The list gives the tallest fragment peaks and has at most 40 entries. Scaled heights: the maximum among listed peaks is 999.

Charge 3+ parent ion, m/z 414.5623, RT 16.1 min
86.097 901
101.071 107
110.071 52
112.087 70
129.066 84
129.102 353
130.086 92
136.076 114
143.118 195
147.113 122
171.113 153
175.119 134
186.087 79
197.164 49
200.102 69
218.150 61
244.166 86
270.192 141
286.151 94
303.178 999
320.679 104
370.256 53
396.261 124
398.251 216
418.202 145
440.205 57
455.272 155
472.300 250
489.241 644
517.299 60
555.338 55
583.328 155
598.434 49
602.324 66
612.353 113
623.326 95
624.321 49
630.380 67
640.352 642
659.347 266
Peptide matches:
* RLQGQGIADQR, 99%
PTMs: none; Matched intensity: 76%; Bond coverage: 9 of 10; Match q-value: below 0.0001; Measured neutral mass: 1240.665 Da; Order not fixed by the main ion series: R1-L2
What each peak is: y1 +R 175.119; y2 +Q 303.178; y3 +D 418.202; y4 +A 489.241; y5 +I 602.324; y6 +G 659.347; b2 +RL 270.192; b3 +Q 398.251; b4 +G 455.272; b5 +Q 583.328; b6 +G 640.352; b6^2+ 320.679; y2-NH3 286.151; b6-NH3 623.326; a3 370.256; a5 555.338; a6 612.353; GI-CO internal 143.118; GI internal 171.113; QG internal 186.087; Imm-L/I 86.097; Imm-Q 101.071; Imm-R-NH3 112.087

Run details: The sample was sourced from Maribacter sp. MAR_2009_72. Sample conditions: strain: MAR_2009_72 (DSM 29384); material: cells; medium: HaHa_100V with 0.3 g/L casamino acids; treatment: galactose; dose: 2 g/L; time: harvest at OD600 0.25. Protease used: trypsin. Instrument: Q Exactive HF (fragmentation by HCD).